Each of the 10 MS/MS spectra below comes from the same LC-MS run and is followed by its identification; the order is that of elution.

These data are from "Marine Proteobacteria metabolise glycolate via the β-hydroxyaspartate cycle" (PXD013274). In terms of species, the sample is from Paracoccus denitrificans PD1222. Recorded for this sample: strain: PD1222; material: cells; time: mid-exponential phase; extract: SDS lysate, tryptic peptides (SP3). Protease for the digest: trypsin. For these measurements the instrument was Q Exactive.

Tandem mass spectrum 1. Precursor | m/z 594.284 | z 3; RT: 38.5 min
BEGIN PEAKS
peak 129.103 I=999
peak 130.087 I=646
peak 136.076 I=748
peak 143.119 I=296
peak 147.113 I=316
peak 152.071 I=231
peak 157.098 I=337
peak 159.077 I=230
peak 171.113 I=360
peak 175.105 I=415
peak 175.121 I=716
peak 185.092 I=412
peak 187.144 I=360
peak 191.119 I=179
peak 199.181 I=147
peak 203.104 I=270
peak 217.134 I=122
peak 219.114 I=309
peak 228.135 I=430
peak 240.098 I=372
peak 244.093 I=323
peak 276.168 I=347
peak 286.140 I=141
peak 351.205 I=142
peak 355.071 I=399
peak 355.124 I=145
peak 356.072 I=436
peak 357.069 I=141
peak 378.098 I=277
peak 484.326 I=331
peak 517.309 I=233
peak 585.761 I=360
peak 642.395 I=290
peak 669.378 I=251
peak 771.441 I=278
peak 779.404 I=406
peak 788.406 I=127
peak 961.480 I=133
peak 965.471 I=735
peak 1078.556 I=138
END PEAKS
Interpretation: TTEQDQIGEFDDVKR
Probability: 90%
Fragment assignments:
y1	175.121
y4	517.309
y6	779.404
y8	965.471
y9	1078.556
b2	203.104
b2-H2O	185.092
a2	175.105

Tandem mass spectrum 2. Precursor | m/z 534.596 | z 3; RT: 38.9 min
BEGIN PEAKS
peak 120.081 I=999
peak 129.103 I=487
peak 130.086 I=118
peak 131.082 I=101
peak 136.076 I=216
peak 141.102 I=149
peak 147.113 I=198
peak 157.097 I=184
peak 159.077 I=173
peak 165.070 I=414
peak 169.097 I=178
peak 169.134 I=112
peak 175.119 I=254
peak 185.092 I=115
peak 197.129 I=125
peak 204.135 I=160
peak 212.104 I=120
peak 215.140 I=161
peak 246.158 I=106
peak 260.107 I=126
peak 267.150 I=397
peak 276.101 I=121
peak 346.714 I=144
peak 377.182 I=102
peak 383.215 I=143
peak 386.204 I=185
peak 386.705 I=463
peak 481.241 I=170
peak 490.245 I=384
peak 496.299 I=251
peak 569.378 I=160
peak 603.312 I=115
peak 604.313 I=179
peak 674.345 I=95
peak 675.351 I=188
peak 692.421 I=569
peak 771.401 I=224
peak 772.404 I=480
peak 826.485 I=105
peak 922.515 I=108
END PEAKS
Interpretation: M[Oxidation]QPSGYTEPVLHAR
Probability: 99%
Fragment assignments:
y1	175.119
y2	246.158
y3	383.215
y4	496.299
y6	692.421
y6^2	346.714
y8	922.515
b2	276.101
b2-CH4SO	212.104
imm. Y	136.076

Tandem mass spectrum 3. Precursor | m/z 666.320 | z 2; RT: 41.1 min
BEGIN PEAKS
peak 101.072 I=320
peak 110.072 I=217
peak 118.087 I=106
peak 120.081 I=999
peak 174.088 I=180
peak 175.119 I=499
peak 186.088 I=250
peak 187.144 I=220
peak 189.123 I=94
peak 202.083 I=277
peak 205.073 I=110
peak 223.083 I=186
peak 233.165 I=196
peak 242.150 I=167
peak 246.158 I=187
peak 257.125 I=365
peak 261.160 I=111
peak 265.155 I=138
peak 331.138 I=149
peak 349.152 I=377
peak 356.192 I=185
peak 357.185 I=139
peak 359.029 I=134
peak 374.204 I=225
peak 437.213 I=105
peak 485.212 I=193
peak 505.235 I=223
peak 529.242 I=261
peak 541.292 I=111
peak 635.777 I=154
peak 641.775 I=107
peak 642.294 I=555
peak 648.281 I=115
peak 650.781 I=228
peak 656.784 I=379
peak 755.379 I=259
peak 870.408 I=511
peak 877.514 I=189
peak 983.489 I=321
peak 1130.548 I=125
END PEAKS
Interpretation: NSFLDIHNTDR
Probability: 99%
Fragment assignments:
y1	175.119
y4	505.235
y5	642.294
y6	755.379
y7	870.408
y8	983.489
y9	1130.548
b2	202.083
b3	349.152
b3-H2O	331.138
a2	174.088
internal-FL-CO	233.165
internal-FL	261.160
imm. H	110.072
imm. F	120.081

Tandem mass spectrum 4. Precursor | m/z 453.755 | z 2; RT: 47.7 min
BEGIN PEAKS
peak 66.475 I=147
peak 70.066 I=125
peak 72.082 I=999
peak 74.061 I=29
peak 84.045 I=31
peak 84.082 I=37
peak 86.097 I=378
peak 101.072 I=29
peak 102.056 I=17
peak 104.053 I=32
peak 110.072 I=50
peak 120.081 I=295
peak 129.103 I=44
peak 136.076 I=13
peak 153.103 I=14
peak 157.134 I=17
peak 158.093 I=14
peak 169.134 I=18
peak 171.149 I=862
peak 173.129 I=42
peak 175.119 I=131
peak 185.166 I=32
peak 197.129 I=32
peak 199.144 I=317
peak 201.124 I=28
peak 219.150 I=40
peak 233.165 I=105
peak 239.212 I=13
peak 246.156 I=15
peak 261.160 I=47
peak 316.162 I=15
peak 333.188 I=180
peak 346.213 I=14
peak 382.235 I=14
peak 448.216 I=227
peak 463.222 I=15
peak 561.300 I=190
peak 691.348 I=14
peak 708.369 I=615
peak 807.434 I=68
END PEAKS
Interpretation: VVFLDSAR
Probability: 99%
Fragment assignments:
y1	175.119
y2	246.156
y3	333.188
y4	448.216
y5	561.300
y6	708.369
y7	807.434
b2	199.144
b3	346.213
y1-NH3	158.093
y3-NH3	316.162
y6-NH3	691.348
a2	171.149
internal-FL-CO	233.165
internal-FL	261.160
internal-FLDS	463.222
imm. V	72.082
imm. L/I	86.097
imm. F	120.081

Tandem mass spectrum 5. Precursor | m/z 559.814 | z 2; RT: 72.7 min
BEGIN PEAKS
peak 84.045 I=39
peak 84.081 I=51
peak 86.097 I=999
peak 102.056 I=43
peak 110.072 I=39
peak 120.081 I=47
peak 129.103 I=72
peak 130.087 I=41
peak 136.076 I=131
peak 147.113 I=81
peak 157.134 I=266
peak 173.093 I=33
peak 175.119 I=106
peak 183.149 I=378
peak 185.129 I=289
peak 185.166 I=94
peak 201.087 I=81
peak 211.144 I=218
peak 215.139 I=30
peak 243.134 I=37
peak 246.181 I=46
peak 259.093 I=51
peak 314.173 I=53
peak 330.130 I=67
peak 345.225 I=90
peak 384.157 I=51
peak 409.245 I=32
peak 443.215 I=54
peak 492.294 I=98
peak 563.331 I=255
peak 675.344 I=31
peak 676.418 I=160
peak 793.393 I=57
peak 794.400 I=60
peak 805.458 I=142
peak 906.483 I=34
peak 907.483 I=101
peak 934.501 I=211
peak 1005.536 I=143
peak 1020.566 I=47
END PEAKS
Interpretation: IAEEIAFGLR
Probability: 99%
Fragment assignments:
y1	175.119
y3	345.225
y4	492.294
y5	563.331
y6	676.418
y7	805.458
y8	934.501
y9	1005.536
b2	185.129
b3	314.173
b4	443.215
a2	157.134
internal-AE-CO	173.093
internal-AE	201.087
internal-EI-CO	215.139
internal-EI	243.134
internal-EE	259.093
internal-AEE	330.130
imm. E-H2O	84.045
imm. L/I	86.097
imm. E	102.056
imm. F	120.081

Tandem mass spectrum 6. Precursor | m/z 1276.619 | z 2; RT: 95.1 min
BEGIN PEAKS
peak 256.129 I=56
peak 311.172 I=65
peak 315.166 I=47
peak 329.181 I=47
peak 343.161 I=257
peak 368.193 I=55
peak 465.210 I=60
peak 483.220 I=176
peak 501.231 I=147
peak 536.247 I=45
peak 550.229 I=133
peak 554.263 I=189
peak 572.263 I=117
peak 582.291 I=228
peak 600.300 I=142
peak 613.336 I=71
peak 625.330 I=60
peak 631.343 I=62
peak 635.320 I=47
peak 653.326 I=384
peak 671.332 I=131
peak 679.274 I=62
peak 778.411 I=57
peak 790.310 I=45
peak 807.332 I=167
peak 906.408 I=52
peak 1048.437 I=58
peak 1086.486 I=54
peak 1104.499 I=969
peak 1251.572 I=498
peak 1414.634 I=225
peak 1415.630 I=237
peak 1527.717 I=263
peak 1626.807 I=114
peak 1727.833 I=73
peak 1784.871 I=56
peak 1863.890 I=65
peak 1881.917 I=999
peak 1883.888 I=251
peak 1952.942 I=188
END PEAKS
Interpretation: GTVGADVAPGTVLYFPTVQEC[Carbamidomethyl]ADGK
Probability: 99%
Fragment assignments:
y5	550.229
y6	679.274
y7	807.332
y8	906.408
y10	1104.499
y11	1251.572
y12	1414.634
y13	1527.717
y15	1727.833
y16	1784.871
y17	1881.917
y18	1952.942
b4	315.166
b6	501.231
b7	600.300
b8	671.332
y7-NH3	790.310
y10-H2O	1086.486
y17-H2O	1863.890
b5-H2O	368.193
b6-H2O	483.220
b7-H2O	582.291
b8-H2O	653.326
internal-PGT	256.129
internal-TVQ-H2O	311.172
internal-TVQ	329.181
internal-VGAD	343.161
internal-PGTVLY	631.343
y12 iso1	1415.630

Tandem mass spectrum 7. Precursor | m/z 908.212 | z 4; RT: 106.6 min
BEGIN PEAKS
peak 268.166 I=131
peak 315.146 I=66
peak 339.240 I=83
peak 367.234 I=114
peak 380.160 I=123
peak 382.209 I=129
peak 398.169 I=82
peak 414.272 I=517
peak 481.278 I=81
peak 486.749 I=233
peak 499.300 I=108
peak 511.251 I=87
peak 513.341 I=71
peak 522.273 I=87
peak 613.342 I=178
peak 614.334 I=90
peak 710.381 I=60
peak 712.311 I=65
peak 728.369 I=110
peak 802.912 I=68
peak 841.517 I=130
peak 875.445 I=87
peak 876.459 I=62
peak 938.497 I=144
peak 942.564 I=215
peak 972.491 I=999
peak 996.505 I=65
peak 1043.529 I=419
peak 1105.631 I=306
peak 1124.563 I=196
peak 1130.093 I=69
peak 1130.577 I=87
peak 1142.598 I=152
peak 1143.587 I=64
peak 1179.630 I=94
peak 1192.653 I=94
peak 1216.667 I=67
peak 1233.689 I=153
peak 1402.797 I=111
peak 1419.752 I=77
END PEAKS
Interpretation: ADPNLKLDEQPGLNVGYLAYNTTVAPFDNPQVR
Probability: 90%
Fragment assignments:
y4	499.300
y5	613.342
y6	728.369
y7	875.445
y8	972.491
y8^2	486.749
y9	1043.529
y9^2	522.273
y10	1142.598
b4	398.169
b5	511.251
b9	996.505
b10	1124.563
b15^2	802.912
b21^2	1143.587
b4-H2O	380.160
internal-PGL	268.166
internal-PGLN	382.209
internal-PGLNV	481.278
Probably co-isolated: YSFWQYTGTGIVPGIK (2+, m/z 908.97): y4 414.272, y5 513.341, b5 712.311, y9 841.517, y10 942.564, y11 1105.631, y12 1233.689

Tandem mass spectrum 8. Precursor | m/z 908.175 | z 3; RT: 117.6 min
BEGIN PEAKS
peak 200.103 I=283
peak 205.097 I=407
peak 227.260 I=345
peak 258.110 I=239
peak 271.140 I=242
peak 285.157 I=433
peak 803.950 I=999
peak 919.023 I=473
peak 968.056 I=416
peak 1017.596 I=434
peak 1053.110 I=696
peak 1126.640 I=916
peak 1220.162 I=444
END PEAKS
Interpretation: GQVWFAVVTKPGRPAAEIVAEVLER
Probability: 90%
Fragment assignments:
y15^2	803.950
y18^2	968.056
y19^2	1017.596
y20^2	1053.110
y21^2	1126.640
b3	285.157

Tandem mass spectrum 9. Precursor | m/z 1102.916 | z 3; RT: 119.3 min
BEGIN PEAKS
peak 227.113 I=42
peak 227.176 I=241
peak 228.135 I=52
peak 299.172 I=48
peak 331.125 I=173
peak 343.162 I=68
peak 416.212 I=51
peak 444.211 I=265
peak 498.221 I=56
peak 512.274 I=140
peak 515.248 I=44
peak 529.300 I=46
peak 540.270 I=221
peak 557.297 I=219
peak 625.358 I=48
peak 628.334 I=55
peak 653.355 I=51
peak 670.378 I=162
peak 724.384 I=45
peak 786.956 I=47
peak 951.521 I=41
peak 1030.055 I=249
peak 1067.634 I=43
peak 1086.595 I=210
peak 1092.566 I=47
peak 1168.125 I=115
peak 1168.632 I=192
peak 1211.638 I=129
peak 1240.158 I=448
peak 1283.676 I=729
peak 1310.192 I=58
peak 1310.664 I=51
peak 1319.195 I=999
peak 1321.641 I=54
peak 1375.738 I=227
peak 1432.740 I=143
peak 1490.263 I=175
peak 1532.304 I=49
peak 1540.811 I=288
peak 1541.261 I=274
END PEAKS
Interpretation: IITDNLASGSYLGTEAELLQQFNVSRPTLR
Probability: 90%
Fragment assignments:
y18^2	1030.055
y19^2	1086.595
y20^2	1168.125
y21^2	1211.638
y22^2	1240.158
y23^2	1283.676
y24^2	1319.195
y25^2	1375.738
y26^2	1432.740
y27^2	1490.263
y28^2	1540.811
b2	227.176
b5	557.297
b6	670.378
y24-H2O^2	1310.192
y24-NH3^2	1310.664
b5-NH3	540.270
b6-NH3	653.355
b7-NH3	724.384
a5	529.300
internal-NL	228.135
internal-NLA	299.172
internal-TDN	331.125
internal-DNL	343.162
internal-ITDN	444.211
y20^2 iso1	1168.632

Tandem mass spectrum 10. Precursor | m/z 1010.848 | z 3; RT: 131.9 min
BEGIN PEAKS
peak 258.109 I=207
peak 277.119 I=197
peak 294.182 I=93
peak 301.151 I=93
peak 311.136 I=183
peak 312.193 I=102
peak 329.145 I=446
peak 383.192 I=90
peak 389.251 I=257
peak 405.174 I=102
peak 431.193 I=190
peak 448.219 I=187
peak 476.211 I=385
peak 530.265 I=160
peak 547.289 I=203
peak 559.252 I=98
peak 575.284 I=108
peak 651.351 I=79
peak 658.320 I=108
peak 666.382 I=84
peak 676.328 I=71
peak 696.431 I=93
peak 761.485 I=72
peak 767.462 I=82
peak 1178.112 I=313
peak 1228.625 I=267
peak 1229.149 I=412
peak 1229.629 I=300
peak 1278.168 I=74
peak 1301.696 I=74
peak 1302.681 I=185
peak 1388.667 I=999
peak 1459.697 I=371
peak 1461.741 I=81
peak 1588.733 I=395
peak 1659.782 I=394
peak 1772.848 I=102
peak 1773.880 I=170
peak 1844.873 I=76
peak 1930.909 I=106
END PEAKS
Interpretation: AGAEFVTPLTLSALAEAPC[Carbamidomethyl]HTELFDLTR
Probability: 90%
Fragment assignments:
y3	389.251
y5	651.351
y11	1388.667
y12	1459.697
y13	1588.733
y14	1659.782
y15	1772.848
y17	1930.909
y21^2	1178.112
y22^2	1228.625
y23^2	1278.168
b4	329.145
b5	476.211
b6	575.284
b7	676.328
b4-H2O	311.136
b7-H2O	658.320
a4	301.151
a5	448.219
a6	547.289
internal-GAE	258.109
internal-EF	277.119
internal-TPL-H2O	294.182
internal-TPL	312.193
internal-GAEF	405.174